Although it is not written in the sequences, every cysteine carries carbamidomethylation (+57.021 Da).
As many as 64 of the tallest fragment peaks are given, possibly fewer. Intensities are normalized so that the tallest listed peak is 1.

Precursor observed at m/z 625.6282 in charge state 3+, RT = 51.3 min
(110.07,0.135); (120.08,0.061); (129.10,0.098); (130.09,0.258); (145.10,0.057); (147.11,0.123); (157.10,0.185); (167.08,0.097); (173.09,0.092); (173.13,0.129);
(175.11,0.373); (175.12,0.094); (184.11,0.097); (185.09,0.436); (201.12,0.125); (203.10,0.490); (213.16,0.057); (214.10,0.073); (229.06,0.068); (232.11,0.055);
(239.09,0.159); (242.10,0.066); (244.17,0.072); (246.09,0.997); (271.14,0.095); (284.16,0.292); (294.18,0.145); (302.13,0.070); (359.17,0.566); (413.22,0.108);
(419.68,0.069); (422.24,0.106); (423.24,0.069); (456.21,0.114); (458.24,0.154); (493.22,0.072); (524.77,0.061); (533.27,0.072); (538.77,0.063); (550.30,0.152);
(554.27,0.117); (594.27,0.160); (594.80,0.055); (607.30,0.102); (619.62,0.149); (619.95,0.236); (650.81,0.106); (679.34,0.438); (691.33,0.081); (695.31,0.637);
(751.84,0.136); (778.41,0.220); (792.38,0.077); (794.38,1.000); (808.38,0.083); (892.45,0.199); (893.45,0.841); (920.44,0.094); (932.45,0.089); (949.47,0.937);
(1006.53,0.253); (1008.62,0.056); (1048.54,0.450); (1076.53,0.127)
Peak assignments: 175.12 -> y1 +R; 423.24 -> y3 +TF; 554.27 -> y4 +M; 691.33 -> y5 +H; 792.38 -> y6 +T; 920.44 -> y7 +Q; 1076.53 -> y9 +GV; 538.77 -> y9(2+); 607.30 -> y10(2+) +H; 650.81 -> y11(2+) +S; 751.84 -> y13(2+) +SD; 808.38 -> y14(2+) +L; 242.10 -> b2-H2O; 419.68 -> b8-H2O(2+); 232.11 -> a2; 619.62 -> prec-H2O(3+); 619.95 -> prec-NH3(3+); 110.07 -> immonium H; 120.08 -> immonium F
Suggested sequence: QMLSDSHGVQTHMTFR
Reliability: 90%
Other contenders: none in contention
Formula: C78H123N25O25S2
Bond coverage: 11 of 15
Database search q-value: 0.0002
Protein's organism: Phaffia rhodozyma
Measured neutral mass: 1873.863 Da
Probably co-isolated: TTVGNVEQQFK (2+), giving 147.11 -> y1; 203.10 -> b2; 294.18 -> y2; 422.24 -> y3; 550.30 -> y4; 679.34 -> y5; 778.41 -> y6; 892.45 -> y7; 949.47 -> y8; 1048.54 -> y9

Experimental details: In terms of species, the sample is from Phaffia rhodozyma. Proteins were extracted from 12 h cultures in urea buffer, alkylated with iodoacetamide, digested with trypsin and desalted on C18. K-ε-GG peptides were enriched by antibody. Analysis used nanoLC C18 on a Q Exactive HF-X in positive mode, DDA top20 with HCD. Recorded for this sample: strain: CBS 6938; genotype: wild type; material: cells; time: 12 h culture; extract: K-ε-GG ubiquitin remnant peptide enrichment. The peptides come from proteins digested with trypsin. Run on Q Exactive HF-X, fragmented with HCD.